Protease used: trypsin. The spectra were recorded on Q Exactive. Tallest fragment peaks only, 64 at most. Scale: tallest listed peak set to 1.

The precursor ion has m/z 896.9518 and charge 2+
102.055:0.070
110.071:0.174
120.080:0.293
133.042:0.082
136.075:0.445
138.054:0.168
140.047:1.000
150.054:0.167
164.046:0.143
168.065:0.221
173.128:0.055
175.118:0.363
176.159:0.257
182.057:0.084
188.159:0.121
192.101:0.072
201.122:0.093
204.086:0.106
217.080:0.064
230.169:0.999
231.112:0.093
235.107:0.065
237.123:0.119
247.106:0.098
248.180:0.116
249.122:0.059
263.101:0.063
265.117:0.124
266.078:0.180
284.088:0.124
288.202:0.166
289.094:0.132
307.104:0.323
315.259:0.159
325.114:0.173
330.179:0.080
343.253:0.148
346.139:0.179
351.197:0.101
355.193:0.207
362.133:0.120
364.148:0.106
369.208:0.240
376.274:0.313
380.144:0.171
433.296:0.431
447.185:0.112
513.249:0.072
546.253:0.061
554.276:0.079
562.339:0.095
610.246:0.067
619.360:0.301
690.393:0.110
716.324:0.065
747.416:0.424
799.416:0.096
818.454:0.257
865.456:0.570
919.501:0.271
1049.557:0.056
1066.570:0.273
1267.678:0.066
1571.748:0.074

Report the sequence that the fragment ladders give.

Since the precursor at m/z 896.9518 has charge 2+, its neutral mass is 1791.889 Da.

With water plus a proton (19.018) as the starting point, the y ladder from the C-terminus reads:
y1 376.274: +357.256 = K(+229.16)
y2 433.296: +57.022 = G
y3 562.339: +129.043 = E
y4 619.360: +57.021 = G
y5 690.393: +71.033 = A
y6 747.416: +57.023 = G
y7 818.454: +71.038 = A
y8 919.501: +101.047 = T
y9 1066.570: +147.069 = F
Whole peptide (MH+) minus the last y ion: 726.33 = a gap of unknown composition

b ladder (N-terminus first), start = proton (1.007):
b2 265.117: +264.110 = a mass that would fit T + Y
b3 380.144: +115.027 = D

Between the cleavages of b 380.144 and y 1066.570, by the precursor mass: 347.19 = a gap of unknown composition

From these steps alone: [264.110]D[347.19]FTAGAGEGK[TMT6plex].

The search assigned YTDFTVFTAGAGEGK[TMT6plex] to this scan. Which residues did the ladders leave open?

264.110: YT, 264.111 by calculation
347.19: FTV, 347.185 by calculation
Peptide mass: 1791.888 Da (calculated).

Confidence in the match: confident, 99%
Assignments: 102.055 is imm. E, 120.080 is imm. F, 136.075 is imm. Y, 230.169 is cleaved tag, 237.123 is a2, 247.106 is b2-H2O, 265.117 is b2, 346.139 is int. TDF-H2O, 362.133 is b3-H2O, 364.148 is int. TDF, 376.274 is y1, 380.144 is b3, 433.296 is y2, 562.339 is y3, 610.246 is b5-H2O, 619.360 is y4, 690.393 is y5, 747.416 is y6, 818.454 is y7, 919.501 is y8, 1066.570 is y9